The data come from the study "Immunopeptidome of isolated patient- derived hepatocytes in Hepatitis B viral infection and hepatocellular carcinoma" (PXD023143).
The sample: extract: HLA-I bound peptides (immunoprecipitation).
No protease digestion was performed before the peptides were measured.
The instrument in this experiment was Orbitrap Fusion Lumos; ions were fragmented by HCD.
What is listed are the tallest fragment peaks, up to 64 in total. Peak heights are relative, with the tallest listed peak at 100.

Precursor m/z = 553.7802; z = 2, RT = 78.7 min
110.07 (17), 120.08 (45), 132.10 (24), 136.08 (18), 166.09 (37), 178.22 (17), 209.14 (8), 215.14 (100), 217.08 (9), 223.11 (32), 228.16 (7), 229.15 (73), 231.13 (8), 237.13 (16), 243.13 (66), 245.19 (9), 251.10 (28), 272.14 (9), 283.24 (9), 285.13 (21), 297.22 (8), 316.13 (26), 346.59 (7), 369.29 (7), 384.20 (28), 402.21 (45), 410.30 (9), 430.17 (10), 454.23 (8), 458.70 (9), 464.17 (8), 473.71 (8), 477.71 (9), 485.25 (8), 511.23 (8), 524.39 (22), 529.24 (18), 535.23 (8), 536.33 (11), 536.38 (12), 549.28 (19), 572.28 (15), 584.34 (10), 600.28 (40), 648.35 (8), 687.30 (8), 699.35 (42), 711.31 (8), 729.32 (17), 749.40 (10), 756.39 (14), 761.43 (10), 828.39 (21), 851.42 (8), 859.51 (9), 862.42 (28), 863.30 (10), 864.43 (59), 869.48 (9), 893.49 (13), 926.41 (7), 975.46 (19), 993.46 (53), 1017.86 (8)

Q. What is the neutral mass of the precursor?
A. That works out to 1105.546 Da: (m/z − 1.00728) × 2.

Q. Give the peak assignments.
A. 166.09 = y1; 402.21 = y3; 549.28 = y4; 648.35 = y5; 749.40 = y6; 864.43 = y7; 993.46 = y8; 243.13 = b2; 384.20 = y3-H2O; 975.46 = y8-H2O; 215.14 = a2; 485.25 = int. TVFH; 110.07 = immonium H; 120.08 = immonium F

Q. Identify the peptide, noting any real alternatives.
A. {"IEDTVFHVF": 0.99}